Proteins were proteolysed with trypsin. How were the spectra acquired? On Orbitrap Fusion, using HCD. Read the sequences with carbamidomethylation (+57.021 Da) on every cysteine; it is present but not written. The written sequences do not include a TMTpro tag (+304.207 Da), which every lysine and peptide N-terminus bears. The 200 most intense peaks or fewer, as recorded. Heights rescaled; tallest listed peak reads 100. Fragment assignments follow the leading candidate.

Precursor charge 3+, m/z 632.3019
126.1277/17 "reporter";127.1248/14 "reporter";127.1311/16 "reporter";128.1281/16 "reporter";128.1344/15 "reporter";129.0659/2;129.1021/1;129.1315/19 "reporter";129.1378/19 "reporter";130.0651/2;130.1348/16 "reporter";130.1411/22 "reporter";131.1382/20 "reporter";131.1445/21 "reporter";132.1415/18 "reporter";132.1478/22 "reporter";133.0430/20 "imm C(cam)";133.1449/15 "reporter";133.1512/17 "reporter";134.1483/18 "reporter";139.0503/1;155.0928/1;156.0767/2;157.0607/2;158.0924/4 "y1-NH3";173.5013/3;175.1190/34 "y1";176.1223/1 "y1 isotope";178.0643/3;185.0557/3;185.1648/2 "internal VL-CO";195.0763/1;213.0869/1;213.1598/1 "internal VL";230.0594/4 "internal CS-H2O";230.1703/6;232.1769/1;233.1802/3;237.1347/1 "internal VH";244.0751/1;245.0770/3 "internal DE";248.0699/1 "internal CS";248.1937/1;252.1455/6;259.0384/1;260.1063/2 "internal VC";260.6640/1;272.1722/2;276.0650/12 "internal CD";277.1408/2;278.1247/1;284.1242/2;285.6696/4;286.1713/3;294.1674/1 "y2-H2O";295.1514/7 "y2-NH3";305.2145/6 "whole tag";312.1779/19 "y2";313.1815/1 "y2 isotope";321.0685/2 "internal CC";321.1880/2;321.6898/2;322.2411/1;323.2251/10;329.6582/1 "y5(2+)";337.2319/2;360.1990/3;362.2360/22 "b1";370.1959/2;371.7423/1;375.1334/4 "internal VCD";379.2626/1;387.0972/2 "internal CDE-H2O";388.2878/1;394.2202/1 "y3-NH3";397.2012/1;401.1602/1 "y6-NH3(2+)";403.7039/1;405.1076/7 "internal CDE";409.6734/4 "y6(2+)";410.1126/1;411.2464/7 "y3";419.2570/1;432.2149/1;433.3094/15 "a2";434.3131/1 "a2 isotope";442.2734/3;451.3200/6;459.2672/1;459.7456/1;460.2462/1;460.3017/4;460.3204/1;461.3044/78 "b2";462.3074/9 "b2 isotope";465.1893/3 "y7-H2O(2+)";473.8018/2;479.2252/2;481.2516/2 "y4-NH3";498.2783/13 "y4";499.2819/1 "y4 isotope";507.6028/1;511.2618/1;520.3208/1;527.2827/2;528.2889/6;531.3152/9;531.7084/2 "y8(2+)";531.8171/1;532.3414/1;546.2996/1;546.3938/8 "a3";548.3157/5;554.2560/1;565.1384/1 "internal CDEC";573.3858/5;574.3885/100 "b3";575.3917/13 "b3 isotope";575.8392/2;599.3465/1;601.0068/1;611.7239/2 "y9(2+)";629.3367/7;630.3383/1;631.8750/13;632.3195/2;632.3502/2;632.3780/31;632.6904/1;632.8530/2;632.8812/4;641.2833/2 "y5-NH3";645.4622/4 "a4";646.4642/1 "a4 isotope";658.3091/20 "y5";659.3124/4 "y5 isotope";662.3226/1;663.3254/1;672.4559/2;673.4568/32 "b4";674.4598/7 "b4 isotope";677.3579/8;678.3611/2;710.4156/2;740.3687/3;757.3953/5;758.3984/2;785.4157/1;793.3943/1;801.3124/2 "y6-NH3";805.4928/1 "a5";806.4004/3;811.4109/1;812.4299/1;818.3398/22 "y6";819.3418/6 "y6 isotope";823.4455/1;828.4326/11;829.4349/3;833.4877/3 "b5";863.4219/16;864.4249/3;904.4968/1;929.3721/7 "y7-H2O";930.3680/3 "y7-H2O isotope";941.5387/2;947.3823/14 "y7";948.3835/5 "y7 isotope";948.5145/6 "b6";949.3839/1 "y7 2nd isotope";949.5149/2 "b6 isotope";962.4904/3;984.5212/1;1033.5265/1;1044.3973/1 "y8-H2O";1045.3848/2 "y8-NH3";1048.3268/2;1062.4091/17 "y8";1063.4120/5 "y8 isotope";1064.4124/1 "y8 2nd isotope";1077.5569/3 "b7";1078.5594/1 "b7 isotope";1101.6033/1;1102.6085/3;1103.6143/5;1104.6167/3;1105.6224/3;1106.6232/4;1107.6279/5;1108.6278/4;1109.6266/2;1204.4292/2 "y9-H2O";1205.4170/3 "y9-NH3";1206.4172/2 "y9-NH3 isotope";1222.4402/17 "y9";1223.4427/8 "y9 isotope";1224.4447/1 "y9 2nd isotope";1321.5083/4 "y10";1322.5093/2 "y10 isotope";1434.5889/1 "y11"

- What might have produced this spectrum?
  GVLVCDECCSVHR (high, 99%)

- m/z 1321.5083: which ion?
  The peak at m/z 1321.5083 is the ion y10, which here means the last 10 residues (VCDECCSVHR), charge 1+.

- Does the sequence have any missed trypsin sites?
  No, none.